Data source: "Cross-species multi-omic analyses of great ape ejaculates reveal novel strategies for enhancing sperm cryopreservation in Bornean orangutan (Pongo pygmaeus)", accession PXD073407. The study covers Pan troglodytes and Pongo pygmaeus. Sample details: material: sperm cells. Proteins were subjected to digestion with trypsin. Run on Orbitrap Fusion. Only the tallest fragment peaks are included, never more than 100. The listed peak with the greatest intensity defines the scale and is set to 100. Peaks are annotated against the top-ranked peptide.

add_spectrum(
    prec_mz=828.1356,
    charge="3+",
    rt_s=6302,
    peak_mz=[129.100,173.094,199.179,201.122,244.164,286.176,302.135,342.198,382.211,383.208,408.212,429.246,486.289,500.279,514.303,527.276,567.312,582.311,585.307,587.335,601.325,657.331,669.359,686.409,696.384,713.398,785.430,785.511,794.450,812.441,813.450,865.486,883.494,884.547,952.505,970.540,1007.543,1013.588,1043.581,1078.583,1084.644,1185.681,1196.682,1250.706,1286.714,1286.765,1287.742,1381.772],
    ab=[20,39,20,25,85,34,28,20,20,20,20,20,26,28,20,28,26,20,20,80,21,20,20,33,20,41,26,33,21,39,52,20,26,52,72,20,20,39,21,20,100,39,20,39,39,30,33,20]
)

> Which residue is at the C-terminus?
K, that is, lysine.

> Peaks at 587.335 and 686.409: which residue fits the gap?
Measured gap 99.074 versus residue mass 99.068: a match to valine (V).

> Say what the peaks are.
y_2 244.164
y_4 486.289
y_5 587.335
y_6 686.409
y_8 884.547
y_9 1013.588
y_10 1084.644
y_11 1185.681
y_12 1286.714
b_2 173.094
b_3 286.176
b_9 812.441
b_10 883.494
b_13 1196.682
y_13-H2O 1381.772
b_6-H2O 567.312
b_9-H2O 794.450
b_10-H2O 865.486
b_11-H2O 952.505
SL internal 201.122
TAE internal 302.135

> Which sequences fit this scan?
TALLDAAGVASLLTTAEVVVTEIPK
Confidence: confident, 99%
Other contenders: none

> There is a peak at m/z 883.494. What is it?
The ion observed at m/z 883.494 is b_10. It represents the first 10 residues (TALLDAAGVA), charge 1+.